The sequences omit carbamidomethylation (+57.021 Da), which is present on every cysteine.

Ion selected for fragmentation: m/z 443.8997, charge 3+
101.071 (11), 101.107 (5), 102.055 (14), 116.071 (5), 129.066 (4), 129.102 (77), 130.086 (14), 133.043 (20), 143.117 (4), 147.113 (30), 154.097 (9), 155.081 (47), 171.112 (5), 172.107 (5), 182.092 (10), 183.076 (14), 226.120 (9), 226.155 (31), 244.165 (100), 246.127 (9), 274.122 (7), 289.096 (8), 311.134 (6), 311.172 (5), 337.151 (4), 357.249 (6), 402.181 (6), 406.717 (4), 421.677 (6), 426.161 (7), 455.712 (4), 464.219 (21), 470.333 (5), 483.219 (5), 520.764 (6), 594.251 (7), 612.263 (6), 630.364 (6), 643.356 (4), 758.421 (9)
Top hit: QAEDKGACLLPK, firm, 99%
Modified residues: only the fixed ones
Calculated mass: 1328.6758 Da
Mass error: +1.1 ppm
Explained intensity: 75%
From protein: Albumin (ALB, P02769)
Observed mass: 1328.677 Da
Identified fragments: 244.165 -> y2 | 129.102 -> y1-H2O | 226.155 -> y2-H2O | 147.113 -> y1 | 133.043 -> immonium C(cam) | 102.055 -> immonium E | 183.076 -> b2-NH3 | 130.086 -> y1-NH3 | 101.071 -> a1 | 182.092 -> b2-H2O | 758.421 -> y7 | 246.127 -> int. CL-CO | 289.096 -> int. GAC | 274.122 -> int. CL | 426.161 -> b4-H2O | 402.181 -> int. GACL | 630.364 -> y5 | 357.249 -> y3 | 311.134 -> b3-H2O | 421.677 -> b8-H2O 2+ | 612.263 -> b6-NH3 | 470.333 -> y4 | 101.107 -> immonium K | 172.107 -> a2 | 129.066 -> int. GA

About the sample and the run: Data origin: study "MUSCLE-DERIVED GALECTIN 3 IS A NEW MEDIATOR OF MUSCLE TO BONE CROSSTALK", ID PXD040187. The material is from Mus musculus. The protease here was trypsin. MS/MS acquired on Q Exactive.